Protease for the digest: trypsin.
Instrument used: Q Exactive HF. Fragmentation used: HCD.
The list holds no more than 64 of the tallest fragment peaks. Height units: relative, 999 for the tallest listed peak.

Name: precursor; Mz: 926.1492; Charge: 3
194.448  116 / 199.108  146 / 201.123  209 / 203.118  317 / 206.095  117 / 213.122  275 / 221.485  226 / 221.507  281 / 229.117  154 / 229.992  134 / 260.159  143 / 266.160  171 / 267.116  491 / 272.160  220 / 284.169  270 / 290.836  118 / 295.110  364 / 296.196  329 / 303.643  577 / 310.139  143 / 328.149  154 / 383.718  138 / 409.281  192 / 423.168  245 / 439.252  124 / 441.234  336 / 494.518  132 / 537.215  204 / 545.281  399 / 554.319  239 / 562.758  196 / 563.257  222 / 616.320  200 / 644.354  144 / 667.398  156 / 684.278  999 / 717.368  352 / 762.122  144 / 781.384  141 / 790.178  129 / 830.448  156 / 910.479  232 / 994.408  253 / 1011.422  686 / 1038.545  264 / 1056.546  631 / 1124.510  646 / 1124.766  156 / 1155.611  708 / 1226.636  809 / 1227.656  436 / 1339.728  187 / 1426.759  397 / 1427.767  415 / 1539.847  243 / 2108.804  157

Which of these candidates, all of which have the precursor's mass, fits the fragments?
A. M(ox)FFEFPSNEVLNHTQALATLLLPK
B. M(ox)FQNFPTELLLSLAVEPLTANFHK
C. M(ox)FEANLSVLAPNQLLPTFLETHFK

Answer: B
Ion matches (b and y): 1 for A, 17 for B and 1 for C.

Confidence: 0.99
Peak labels: int. PT 199.108, int. LS 201.123, int. VE 229.117, y2-H2O 266.160, a2 267.116, int. SLA 272.160, y2 284.169, b2 295.110, int. PTE-H2O 310.139, int. PTE 328.149, b3 423.168, int. VEPL 439.252, int. PTEL 441.234, b4 537.215, y4 545.281, int. PTELL 554.319, y5 616.320, int. PTELLL 667.398, b5 684.278, y6 717.368, y7 830.448, y8-NH3 910.479, b8-NH3 994.408, b8 1011.422, y9-H2O 1038.545, y9 1056.546, b9 1124.510, y10 1155.611, y11 1226.636, y12 1339.728, y13 1426.759, y13 iso1 1427.767, y14 1539.847